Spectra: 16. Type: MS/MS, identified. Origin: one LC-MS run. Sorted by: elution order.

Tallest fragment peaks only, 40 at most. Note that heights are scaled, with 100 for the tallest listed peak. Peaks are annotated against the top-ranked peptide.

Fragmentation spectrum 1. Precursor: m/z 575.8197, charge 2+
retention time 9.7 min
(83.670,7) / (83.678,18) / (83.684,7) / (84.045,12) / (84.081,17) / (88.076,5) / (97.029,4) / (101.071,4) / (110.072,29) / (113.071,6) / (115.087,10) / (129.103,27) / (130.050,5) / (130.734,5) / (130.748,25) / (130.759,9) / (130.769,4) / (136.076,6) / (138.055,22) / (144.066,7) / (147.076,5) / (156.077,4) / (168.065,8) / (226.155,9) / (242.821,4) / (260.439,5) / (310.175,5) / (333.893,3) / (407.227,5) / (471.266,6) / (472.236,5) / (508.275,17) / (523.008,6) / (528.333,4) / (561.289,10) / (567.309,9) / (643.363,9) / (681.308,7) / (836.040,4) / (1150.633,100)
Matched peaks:
mz,ion
310.175,y2
407.227,y3
508.275,y4
528.333,b4
643.363,b5
567.309,precursor-NH3 2+
1150.633,precursor
84.081,Imm-K-NH3
136.076,Imm-Y
Putative peptide: KSRRDTPKY
Certainty: 0.90
Competing matches: nothing close
Molecular formula: C49H83N17O15; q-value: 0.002

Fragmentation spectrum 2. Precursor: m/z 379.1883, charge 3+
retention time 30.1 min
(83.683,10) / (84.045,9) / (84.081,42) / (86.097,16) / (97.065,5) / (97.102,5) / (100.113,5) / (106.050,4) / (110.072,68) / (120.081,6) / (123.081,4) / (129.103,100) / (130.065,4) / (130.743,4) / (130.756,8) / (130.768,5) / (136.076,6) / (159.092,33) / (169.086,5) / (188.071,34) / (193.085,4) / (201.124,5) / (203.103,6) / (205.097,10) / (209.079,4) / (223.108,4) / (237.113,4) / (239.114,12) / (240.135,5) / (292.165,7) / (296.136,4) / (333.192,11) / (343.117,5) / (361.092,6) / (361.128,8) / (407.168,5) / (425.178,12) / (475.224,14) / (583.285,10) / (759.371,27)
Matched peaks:
mz,ion
205.097,y1
333.192,y2
583.285,y4
239.114,b2
296.136,b3
425.178,b4
407.168,b4-H2O
84.045,Imm-E-H2O
84.081,Imm-K-NH3
110.072,Imm-H
136.076,Imm-Y
159.092,Imm-W
Putative peptide: HTGEKSYKW
Certainty: 0.99
Competing matches: nothing close
Molecular formula: C52H74N14O15; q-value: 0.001

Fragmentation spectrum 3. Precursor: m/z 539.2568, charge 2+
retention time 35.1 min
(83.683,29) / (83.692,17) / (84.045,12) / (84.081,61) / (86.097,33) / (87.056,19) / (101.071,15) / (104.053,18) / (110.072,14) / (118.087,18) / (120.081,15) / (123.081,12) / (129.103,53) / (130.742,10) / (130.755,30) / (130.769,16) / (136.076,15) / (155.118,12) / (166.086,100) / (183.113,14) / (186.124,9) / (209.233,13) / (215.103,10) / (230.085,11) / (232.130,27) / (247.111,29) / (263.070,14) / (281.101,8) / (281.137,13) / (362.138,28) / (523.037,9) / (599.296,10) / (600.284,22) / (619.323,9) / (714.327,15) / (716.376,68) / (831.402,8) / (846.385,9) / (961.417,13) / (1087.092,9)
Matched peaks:
mz,ion
118.087,y1
232.130,y2
619.323,y5
716.376,y6
831.402,y7
247.111,b2
362.138,b3
846.385,b7
215.103,y2-NH3
961.417,y8-NH3
183.113,b2-CH4SO
599.296,internal PKQMN
84.045,Imm-Q-NH3
84.081,Imm-K-NH3
87.056,Imm-N
101.071,Imm-Q
104.053,Imm-M
Putative peptide: VM(+15.99)DPKQMNV
Certainty: 0.99
Competing matches: nothing close
Molecular formula: C44H76N12O15S2; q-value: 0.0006

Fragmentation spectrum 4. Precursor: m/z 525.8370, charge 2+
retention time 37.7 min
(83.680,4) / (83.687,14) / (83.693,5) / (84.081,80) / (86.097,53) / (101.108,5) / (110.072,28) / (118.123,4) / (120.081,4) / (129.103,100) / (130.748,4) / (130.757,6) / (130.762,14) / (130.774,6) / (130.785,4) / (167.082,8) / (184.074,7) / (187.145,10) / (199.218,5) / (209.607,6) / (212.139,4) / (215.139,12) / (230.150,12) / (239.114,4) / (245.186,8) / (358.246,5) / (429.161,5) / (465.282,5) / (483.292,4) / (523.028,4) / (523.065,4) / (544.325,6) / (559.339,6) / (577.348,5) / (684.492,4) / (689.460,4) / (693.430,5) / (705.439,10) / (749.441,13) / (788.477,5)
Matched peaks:
mz,ion
245.186,y2
483.292,y4
693.430,y6
230.150,b2
358.246,b3
705.439,b6
465.282,y4-H2O
212.139,b2-H2O
788.477,b7-H2O
101.108,a1
84.081,Imm-K-NH3
86.097,Imm-L/I
110.072,Imm-H
Putative peptide: KTKPIHTII
Certainty: 0.99
Competing matches: nothing close
Molecular formula: C49H87N13O12; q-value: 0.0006

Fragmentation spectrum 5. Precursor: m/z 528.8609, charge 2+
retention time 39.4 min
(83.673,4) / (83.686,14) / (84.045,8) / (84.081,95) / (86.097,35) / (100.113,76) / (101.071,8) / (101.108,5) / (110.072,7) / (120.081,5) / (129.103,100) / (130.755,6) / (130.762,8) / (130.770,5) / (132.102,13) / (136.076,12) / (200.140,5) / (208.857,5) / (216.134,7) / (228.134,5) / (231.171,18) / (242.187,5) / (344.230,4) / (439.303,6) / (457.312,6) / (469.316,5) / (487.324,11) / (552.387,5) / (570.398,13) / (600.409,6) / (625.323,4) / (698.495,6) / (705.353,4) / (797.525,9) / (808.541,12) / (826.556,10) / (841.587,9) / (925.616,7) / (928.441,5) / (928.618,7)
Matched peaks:
mz,ion
132.102,y1
231.171,y2
487.324,y4
600.409,y5
841.587,y7
928.618,y8
216.134,b2
344.230,b3
457.312,b4
570.398,b5
698.495,b6
826.556,b7
925.616,b8
469.316,y4-H2O
439.303,b4-H2O
552.387,b5-H2O
808.541,b7-H2O
101.108,a1
84.045,Imm-Q-NH3
84.081,Imm-K-NH3
86.097,Imm-L/I
101.071,Imm-Q
Putative peptide: KSKILKQVI
Certainty: 0.99
Competing matches: nothing close
Molecular formula: C49H93N13O12; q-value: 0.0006

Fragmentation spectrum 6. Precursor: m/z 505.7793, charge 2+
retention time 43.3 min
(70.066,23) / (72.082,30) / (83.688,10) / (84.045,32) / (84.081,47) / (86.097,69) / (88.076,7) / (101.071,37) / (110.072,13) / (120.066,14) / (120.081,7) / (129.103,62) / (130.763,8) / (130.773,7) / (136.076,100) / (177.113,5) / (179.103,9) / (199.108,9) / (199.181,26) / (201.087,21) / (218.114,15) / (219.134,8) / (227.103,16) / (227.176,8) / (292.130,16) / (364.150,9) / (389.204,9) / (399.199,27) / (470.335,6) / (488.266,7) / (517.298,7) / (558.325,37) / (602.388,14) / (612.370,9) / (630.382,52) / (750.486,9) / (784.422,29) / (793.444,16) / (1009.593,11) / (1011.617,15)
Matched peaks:
mz,ion
218.114,y2
517.298,b5
630.382,b6
793.444,b7
201.087,y2-NH3
364.150,y3-NH3
612.370,b6-H2O
602.388,a6
389.204,internal ISST
84.045,Imm-Q-NH3
84.081,Imm-K-NH3
86.097,Imm-L/I
101.071,Imm-Q
136.076,Imm-Y
Putative peptide: KISSTLYQA
Certainty: 0.90
Competing matches: nothing close
Molecular formula: C45H75N11O15; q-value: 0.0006

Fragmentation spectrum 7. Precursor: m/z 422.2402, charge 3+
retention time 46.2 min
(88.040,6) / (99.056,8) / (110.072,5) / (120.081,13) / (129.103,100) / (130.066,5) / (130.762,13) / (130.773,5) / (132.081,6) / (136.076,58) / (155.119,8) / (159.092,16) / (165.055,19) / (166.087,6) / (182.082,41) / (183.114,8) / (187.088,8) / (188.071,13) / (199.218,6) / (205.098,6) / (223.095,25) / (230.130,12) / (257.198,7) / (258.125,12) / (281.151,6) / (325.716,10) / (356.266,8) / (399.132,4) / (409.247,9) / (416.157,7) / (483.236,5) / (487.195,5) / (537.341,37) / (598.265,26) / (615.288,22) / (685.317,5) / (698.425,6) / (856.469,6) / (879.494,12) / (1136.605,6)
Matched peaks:
mz,ion
182.082,y1
281.151,y2
409.247,y3
537.341,y4
325.716,y5 2+
879.494,y7
1136.605,y9
615.288,b5
856.469,b7
183.114,b2-NH3
483.236,b4-NH3
598.265,b5-NH3
230.130,internal AW-CO
257.198,internal KK
258.125,internal AW
356.266,internal KKV
416.157,internal WND
487.195,internal AWND
88.040,Imm-D
136.076,Imm-Y
159.092,Imm-W
Putative peptide: KAWNDIKKVY
Certainty: 0.99
Competing matches: nothing close
Molecular formula: C60H93N15O15; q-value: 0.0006

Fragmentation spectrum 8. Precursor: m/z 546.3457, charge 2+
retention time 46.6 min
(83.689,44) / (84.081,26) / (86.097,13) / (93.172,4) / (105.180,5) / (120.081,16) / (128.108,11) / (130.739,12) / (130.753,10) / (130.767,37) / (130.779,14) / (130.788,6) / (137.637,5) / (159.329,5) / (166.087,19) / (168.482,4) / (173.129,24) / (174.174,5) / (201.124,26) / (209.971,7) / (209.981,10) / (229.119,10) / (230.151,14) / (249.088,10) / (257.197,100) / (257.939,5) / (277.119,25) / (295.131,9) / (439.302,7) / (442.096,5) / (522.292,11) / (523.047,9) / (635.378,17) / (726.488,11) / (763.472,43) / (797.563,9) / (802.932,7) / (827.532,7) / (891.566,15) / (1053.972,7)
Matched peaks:
mz,ion
166.087,y1
295.131,y2
522.292,y4
635.378,y5
763.472,y6
891.566,y7
201.124,b2
797.563,b7
277.119,y2-H2O
439.302,b4-H2O
173.129,a2
84.081,Imm-K-NH3
86.097,Imm-L/I
120.081,Imm-F
Putative peptide: VTKKIKVEF
Certainty: 0.90
Competing matches: SIKKKVLEF (confidence 0.05)
More than one peptide fits the precursor and some of the fragments.
Molecular formula: C52H90N12O13; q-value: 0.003

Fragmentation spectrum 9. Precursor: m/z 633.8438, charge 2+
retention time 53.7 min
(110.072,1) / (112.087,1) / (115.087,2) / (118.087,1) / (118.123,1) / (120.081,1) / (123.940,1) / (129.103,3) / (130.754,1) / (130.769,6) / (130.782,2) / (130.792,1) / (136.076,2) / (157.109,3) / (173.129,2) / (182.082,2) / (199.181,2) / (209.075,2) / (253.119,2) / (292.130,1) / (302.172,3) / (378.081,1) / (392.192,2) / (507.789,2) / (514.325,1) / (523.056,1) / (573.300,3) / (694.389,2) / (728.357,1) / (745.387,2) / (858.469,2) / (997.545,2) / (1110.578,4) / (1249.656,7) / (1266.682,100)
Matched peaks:
mz,ion
182.082,y1
253.119,y2
694.389,y6
1110.578,y10
573.300,b5
745.387,b7
858.469,b8
507.789,b9 2+
392.192,y3-NH3
728.357,b7-NH3
997.545,b9-NH3
1266.682,precursor
112.087,Imm-R-NH3
136.076,Imm-Y
Putative peptide: RTSVETALRAY
Certainty: 0.90
Competing matches: nothing close
Molecular formula: C54H91N17O18; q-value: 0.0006

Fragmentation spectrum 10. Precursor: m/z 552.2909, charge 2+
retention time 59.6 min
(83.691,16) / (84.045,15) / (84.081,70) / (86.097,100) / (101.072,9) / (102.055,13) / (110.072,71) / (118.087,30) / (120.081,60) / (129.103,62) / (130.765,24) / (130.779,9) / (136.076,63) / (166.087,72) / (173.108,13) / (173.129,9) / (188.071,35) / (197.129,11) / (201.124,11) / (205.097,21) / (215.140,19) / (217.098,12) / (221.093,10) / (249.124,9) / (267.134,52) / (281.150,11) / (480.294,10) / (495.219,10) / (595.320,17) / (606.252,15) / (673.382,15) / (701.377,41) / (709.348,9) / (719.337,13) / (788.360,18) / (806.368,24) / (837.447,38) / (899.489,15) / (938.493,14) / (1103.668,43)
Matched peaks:
mz,ion
166.087,y1
267.134,y2
480.294,b4
595.320,b5
837.447,b7
938.493,b8
249.124,y2-H2O
495.219,internal HDLE
84.045,Imm-E-H2O
84.081,Imm-K-NH3
86.097,Imm-L/I
102.055,Imm-E
110.072,Imm-H
120.081,Imm-F
Putative peptide: KTLHDLETF
Certainty: 0.99
Competing matches: nothing close
Molecular formula: C50H78N12O16; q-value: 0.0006

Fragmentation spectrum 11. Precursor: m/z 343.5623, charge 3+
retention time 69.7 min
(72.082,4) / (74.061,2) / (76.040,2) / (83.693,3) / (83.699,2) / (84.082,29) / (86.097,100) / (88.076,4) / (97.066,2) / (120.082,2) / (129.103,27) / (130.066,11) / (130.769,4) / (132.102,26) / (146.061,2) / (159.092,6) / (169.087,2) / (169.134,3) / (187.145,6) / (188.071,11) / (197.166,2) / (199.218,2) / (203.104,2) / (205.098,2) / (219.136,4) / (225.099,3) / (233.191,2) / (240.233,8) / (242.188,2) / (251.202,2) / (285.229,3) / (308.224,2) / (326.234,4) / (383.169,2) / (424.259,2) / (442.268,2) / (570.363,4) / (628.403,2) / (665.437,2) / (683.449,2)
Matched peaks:
mz,ion
132.102,y1
242.188,b2
442.268,b4
570.363,b5
683.449,b6
424.259,b4-H2O
665.437,b6-H2O
285.229,a3
74.061,Imm-T
84.082,Imm-K-NH3
86.097,Imm-L/I
Putative peptide: KLAEKLTIL
Certainty: 0.99
Competing matches: nothing close
Molecular formula: C48H89N11O13; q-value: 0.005

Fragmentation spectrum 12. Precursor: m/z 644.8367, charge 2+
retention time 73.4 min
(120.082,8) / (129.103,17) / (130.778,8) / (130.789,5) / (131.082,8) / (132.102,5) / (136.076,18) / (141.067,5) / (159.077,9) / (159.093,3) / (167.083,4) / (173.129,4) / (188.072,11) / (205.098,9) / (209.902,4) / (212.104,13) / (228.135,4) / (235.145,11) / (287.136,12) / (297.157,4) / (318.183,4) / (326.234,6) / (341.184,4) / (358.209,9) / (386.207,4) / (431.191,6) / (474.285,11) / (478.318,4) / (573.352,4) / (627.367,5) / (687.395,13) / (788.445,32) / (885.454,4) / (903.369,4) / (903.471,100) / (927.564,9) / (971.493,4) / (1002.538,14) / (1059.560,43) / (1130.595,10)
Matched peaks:
mz,ion
205.098,y1
318.183,y2
474.285,y3
573.352,y4
687.395,y5
788.445,y6
903.471,y7
1002.538,y8
1059.560,y9
1130.595,y10
159.077,b2
287.136,b4
386.207,b5
971.493,b10
885.454,y7-H2O
141.067,b2-H2O
212.104,b3-H2O
131.082,a2
358.209,a5
228.135,internal AGV
159.093,Imm-W
Putative peptide: ASAGVDTNVRIW
Certainty: 0.99
Competing matches: nothing close
Molecular formula: C56H89N17O18; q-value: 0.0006

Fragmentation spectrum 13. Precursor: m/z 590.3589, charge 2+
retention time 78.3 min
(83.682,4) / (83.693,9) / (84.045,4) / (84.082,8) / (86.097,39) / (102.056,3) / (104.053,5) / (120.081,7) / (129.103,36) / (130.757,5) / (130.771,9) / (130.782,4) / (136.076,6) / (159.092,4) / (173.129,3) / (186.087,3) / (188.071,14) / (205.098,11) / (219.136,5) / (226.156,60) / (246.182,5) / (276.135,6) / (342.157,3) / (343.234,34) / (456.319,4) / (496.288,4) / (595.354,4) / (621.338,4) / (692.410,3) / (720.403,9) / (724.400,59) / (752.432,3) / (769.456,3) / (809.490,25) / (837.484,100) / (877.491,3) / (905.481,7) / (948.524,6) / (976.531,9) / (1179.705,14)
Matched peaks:
mz,ion
246.182,y2
343.234,y3
456.319,y4
496.288,b4
595.354,b5
724.400,b6
837.484,b7
809.490,a7
1179.705,precursor
226.156,internal PK
84.045,Imm-E-H2O
84.082,Imm-K-NH3
86.097,Imm-L/I
102.056,Imm-E
Putative peptide: RLPEVELPKV
Certainty: 0.99
Competing matches: nothing close
Molecular formula: C54H94N14O15; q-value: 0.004

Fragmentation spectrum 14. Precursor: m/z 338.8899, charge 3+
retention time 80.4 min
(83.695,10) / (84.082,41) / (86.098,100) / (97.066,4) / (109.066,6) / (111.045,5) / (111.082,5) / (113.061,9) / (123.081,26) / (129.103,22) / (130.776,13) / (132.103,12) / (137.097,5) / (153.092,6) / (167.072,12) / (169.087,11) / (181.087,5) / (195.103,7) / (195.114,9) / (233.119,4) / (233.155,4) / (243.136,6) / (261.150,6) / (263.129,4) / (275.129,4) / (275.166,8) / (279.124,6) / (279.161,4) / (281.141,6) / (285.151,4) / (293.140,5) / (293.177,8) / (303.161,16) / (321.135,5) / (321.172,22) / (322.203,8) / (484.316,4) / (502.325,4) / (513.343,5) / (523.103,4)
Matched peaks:
mz,ion
132.103,y1
502.325,y4
513.343,b5
243.136,y2-H2O
484.316,y4-H2O
84.082,Imm-K-NH3
86.098,Imm-L/I
Putative peptide: KTLGIKLEL
Certainty: 0.90
Competing matches: nothing close
Molecular formula: C47H87N11O13; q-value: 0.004

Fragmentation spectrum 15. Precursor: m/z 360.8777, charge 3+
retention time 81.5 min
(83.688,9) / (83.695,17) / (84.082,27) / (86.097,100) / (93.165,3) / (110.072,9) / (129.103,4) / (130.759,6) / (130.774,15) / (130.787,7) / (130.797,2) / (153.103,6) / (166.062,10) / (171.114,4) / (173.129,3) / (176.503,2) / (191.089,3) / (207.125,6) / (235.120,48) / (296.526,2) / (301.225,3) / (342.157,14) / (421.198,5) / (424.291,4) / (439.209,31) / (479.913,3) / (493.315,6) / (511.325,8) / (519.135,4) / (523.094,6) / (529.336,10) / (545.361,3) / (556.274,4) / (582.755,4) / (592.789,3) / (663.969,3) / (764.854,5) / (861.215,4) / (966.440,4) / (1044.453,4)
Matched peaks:
mz,ion
342.157,y2
439.209,y3
529.336,b5
421.198,y3-H2O
424.291,b4-H2O
511.325,b5-H2O
207.125,internal PH-CO
235.120,internal PH
84.082,Imm-K-NH3
86.097,Imm-L/I
110.072,Imm-H
Putative peptide: KLLSSLPHW
Certainty: 0.90
Competing matches: nothing close
Molecular formula: C52H81N13O12; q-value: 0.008

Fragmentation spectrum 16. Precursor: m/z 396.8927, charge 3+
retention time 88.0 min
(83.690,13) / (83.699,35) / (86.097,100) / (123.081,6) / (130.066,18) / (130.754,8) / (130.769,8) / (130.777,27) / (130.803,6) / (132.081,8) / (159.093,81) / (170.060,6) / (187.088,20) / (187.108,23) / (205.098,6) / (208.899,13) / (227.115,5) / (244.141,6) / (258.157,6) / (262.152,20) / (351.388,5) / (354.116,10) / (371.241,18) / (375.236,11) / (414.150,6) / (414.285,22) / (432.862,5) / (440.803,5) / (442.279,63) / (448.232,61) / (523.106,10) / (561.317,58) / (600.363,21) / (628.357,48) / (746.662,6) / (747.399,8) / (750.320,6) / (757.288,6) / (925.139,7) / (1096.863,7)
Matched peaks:
mz,ion
205.098,y1
448.232,y3
561.317,y4
747.399,y5
258.157,b2
371.241,b3
442.279,b4
628.357,b5
187.088,y1-H2O
414.285,a4
600.363,a5
244.141,internal SR
86.097,Imm-L/I
159.093,Imm-W
Putative peptide: RTLAWISRW
Certainty: 0.99
Competing matches: nothing close
Molecular formula: C56H85N17O12; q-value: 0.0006

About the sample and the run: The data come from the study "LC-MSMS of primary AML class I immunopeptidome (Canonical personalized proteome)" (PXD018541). Origin (species): Homo sapiens. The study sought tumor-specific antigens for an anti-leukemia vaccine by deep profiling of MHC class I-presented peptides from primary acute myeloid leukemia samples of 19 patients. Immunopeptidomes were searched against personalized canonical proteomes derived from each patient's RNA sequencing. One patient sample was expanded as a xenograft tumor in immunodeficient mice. The sample: material: leukemic blasts; clinical group: acute myeloid leukemia; extract: MHC class I peptides. Protease digestion: not performed. MS instrument: Q Exactive HF.